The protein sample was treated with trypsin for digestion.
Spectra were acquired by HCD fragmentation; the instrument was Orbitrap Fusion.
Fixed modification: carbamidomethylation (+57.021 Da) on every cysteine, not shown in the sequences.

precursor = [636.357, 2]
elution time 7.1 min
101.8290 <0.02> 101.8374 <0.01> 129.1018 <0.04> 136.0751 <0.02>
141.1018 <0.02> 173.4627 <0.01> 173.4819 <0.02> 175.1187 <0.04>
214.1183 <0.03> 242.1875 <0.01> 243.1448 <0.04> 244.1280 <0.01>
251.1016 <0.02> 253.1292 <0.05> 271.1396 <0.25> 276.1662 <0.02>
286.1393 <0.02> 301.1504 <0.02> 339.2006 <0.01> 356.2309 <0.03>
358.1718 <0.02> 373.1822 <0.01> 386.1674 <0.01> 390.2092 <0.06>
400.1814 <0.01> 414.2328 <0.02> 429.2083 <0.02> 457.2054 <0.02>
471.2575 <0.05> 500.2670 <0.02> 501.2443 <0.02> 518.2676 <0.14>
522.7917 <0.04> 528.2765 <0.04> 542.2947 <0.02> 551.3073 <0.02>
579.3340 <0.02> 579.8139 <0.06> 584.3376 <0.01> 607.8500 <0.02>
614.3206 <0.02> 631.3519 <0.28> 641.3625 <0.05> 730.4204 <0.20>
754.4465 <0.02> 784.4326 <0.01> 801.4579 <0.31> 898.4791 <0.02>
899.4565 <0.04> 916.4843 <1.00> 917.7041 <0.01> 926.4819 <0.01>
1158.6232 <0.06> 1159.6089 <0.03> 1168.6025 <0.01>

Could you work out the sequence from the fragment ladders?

The precursor ion (m/z 636.357, charge 2+) has a neutral mass of 1270.699 Da.

y ladder as read from the C-terminus, with water plus a proton (19.018) as the base:
y1 175.1187: +156.1009 = R
y2 276.1662: +101.0475 = T
y3 390.2092: +114.0430 = N
y4 518.2676: +128.0584 = Q
y5 631.3519: +113.0843 = L/I
y6 730.4204: +99.0685 = V
y7 801.4579: +71.0375 = A
y8 916.4843: +115.0264 = D
y 1158.6232: +242.1389 = a gap that may be E + L/I, or K + N (this step gives no order)
Going from the last y ion to the whole peptide (MH+): 113.08 = L/I

b series, read from the N-terminus, beginning at a proton (1.007):
b 356.2309: +355.2236 = an unresolved gap
b 471.2575: +115.0266 = D
b 542.2947: +71.0372 = A
b 641.3625: +99.0678 = V
b 754.4465: +113.0840 = L/I

That gives L<gap 242.1389>DAVLQNTR; these steps do not settle the rest. Each L may be isoleucine.

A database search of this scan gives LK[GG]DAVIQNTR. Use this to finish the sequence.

242.1389 Da is K[GG], whose residues add up to 242.138.
The peptide's calculated mass is 1270.699 Da.

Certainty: 99%
Peak assignments: 175.1187 = y1, 276.1662 = y2, 286.1393 = int(DAV), 339.2006 = b2-NH3, 356.2309 = b2, 358.1718 = int(K[GG]D), 373.1822 = y3-NH3, 390.2092 = y3, 429.2083 = int(K[GG]DA), 471.2575 = b3, 501.2443 = y4-NH3, 518.2676 = y4, 528.2765 = int(K[GG]DAV), 542.2947 = b4, 579.8139 = y9^2+, 614.3206 = y5-NH3, 631.3519 = y5, 641.3625 = b5, 730.4204 = y6, 754.4465 = b6, 784.4326 = y7-NH3, 801.4579 = y7, 898.4791 = y8-H2O, 899.4565 = y8-NH3, 916.4843 = y8, 1158.6232 = y9